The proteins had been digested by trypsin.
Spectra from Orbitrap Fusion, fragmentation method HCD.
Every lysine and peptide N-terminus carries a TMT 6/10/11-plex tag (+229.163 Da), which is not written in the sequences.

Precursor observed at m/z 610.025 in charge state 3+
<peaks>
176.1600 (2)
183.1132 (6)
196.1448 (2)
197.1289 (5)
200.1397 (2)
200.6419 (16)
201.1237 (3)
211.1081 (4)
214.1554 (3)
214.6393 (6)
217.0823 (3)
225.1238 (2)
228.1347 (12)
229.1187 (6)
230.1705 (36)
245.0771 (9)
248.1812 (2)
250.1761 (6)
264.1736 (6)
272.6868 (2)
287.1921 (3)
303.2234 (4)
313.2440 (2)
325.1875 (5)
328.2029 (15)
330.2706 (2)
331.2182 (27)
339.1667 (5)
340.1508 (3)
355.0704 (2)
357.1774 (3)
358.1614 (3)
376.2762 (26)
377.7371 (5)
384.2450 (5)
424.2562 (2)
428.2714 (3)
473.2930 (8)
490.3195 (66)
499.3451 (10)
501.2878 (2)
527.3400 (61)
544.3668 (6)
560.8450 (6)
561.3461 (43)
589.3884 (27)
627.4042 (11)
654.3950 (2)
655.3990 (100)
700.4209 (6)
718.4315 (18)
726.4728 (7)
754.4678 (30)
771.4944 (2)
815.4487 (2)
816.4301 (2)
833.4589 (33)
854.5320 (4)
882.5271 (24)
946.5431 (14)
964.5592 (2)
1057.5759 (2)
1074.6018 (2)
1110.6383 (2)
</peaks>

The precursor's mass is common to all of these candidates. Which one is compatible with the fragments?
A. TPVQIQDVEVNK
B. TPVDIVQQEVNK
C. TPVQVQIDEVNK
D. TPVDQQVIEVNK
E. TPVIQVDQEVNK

Answer: C
b and y ion matches: 9 for A, 9 for B, 14 for C, 8 for D and 8 for E.

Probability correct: 99%
Fragment ions: 197.1289 int PV, 200.1397 int VQ-CO, 201.1237 int ID-CO, 217.0823 int DE-CO, 228.1347 int VQ, 229.1187 int ID, 230.1705 cleaved tag, 245.0771 int DE, 303.2234 a1, 325.1875 int PVQ, 331.2182 b1, 340.1508 int IDE-H2O, 357.1774 int QID, 358.1614 int IDE, 376.2762 y1, 424.2562 int PVQV, 428.2714 b2, 473.2930 y2-NH3, 490.3195 y2, 499.3451 a3, 527.3400 b3, 589.3884 y3, 627.4042 a4, 655.3990 b4, 700.4209 y4-H2O, 718.4315 y4, 726.4728 a5, 754.4678 b5, 815.4487 y5-H2O, 816.4301 y5-NH3, 833.4589 y5, 854.5320 a6, 882.5271 b6, 946.5431 y6, 1057.5759 y7-NH3, 1074.6018 y7, 1110.6383 b8